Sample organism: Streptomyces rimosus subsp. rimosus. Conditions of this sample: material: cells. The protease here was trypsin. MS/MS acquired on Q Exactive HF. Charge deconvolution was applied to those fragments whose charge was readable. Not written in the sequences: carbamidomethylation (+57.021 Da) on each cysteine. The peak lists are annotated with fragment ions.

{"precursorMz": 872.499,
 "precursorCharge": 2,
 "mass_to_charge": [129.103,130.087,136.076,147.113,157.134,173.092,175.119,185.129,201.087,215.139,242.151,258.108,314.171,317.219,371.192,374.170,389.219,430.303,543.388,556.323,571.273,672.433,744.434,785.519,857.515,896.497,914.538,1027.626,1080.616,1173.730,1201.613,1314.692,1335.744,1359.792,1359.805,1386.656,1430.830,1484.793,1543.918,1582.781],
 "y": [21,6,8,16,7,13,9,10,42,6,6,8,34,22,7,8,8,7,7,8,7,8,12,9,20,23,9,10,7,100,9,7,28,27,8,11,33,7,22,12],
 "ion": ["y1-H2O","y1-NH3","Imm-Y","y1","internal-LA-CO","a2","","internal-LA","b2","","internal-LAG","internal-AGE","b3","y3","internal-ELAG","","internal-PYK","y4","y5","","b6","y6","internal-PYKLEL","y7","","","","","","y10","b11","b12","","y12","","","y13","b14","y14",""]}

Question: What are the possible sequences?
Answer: AELAGEPYKLELIGLK (almost certain)

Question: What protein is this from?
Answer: Threonine--tRNA ligase (thrS1, A0ABY3ZA50), residues 146 to 161.

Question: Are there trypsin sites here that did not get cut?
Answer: 1 missed: after K9.

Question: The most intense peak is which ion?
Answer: Ion y10 is the peak at m/z 1173.730: the last 10 residues (PYKLELIGLK), charge 1+.